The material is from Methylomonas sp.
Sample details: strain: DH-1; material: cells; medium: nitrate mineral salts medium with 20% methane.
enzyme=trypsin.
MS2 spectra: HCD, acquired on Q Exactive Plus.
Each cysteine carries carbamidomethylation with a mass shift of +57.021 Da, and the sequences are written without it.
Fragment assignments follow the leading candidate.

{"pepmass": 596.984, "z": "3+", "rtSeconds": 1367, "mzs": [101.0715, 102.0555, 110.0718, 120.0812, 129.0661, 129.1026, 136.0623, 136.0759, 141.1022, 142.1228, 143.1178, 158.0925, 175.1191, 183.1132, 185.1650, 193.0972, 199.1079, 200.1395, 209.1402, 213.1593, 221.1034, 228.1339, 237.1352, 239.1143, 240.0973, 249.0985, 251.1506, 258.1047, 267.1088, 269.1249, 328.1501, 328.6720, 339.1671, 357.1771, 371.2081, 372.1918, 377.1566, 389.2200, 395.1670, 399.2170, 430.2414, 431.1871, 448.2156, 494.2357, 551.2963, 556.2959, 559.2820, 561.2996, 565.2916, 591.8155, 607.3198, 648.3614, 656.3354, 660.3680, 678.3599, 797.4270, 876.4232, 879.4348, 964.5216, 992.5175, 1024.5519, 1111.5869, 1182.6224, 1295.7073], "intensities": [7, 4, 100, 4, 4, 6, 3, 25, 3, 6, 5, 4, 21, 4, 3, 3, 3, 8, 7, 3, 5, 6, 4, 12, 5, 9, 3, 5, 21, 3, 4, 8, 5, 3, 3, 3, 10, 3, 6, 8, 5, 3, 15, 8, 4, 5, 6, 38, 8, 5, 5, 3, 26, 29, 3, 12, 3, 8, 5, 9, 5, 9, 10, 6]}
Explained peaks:
* 175.1191 = y1+
* 448.2156 = y4+
* 561.2996 = y5+
* 660.3680 = y6+
* 797.4270 = y7+
* 399.2170 = y7++
* 1024.5519 = y10+
* 1111.5869 = y11+
* 556.2959 = y11++
* 1182.6224 = y12+
* 591.8155 = y12++
* 1295.7073 = y13+
* 648.3614 = y13++
* 551.2963 = y16+++
* 267.1088 = b2+
* 395.1670 = b3+
* 494.2357 = b4+
* 607.3198 = b5+
* 678.3599 = b6+
* 879.4348 = b9+
* 992.5175 = b10+
* 565.2916 = b11++
* 158.0925 = y1-NH3+
* 431.1871 = y4-NH3+
* 249.0985 = b2-H2O+
* 377.1566 = b3-H2O+
* 239.1143 = a2+
* 964.5216 = a10+
* 185.1650 = int. VL-CO
* 200.1395 = int. QV-CO
* 209.1402 = int. HV-CO
* 213.1593 = int. VL
* 228.1339 = int. QV
* 237.1352 = int. HV
* 251.1506 = int. LH
* 339.1671 = int. EQV-H2O
* 357.1771 = int. EQV
* 101.0715 = immonium Q
* 102.0555 = immonium E
* 110.0718 = immonium H
Leading candidate: HEQVLASGGLHVIGSER
Confidence in the match: 0.99
Not ruled out: none
PTMs: none
Monoisotopic mass: 1787.9278 Da
Share of listed intensity explained: 75%
Bond coverage: 13 of 16
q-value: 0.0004
Order taken from the database: G14-E16